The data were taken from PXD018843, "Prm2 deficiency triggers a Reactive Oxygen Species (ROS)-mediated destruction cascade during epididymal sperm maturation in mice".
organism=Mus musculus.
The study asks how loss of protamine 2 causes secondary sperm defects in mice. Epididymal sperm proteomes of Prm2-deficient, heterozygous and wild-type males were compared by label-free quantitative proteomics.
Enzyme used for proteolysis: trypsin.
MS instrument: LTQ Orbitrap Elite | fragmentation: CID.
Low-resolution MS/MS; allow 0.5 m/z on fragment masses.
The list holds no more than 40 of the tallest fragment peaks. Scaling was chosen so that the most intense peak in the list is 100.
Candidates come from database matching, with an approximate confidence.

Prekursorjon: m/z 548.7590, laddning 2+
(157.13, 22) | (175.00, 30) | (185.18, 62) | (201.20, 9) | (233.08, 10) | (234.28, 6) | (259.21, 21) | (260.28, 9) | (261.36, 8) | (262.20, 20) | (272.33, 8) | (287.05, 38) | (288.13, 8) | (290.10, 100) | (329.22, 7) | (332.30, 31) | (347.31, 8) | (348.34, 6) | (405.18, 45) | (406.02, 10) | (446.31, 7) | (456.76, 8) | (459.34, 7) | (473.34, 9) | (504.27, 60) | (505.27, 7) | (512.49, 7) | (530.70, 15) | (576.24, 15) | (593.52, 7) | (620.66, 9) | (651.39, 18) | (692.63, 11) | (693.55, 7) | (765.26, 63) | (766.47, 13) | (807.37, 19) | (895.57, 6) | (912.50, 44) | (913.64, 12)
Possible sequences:
* ALFNM(ox)VDDR 99%
Calculated monoisotopic mass: 1095.5019 Da
Explained intensity: 72%
Bonds covered: 7 of 8
Protein match: Cytosolic 5'-nucleotidase 1B (Nt5c1b, Q91YE9)
Protein's organism: Mus musculus
Ions assigned: 157.13 = a2 or y1-H2O; 175.00 = y1; 185.18 = b2; 272.33 = y2-H2O; 290.10 = y2; 332.30 = b3; 405.18 = y3; 406.02 = y3 M+1; 446.31 = b4; 456.76 = y7 2+; 504.27 = y4; 505.27 = y4 M+1; 576.24 = b5-NH3; 593.52 = b5; 651.39 = y5; 765.26 = y6; 807.37 = b7; 895.57 = y7-NH3; 912.50 = y7; 913.64 = y7 M+1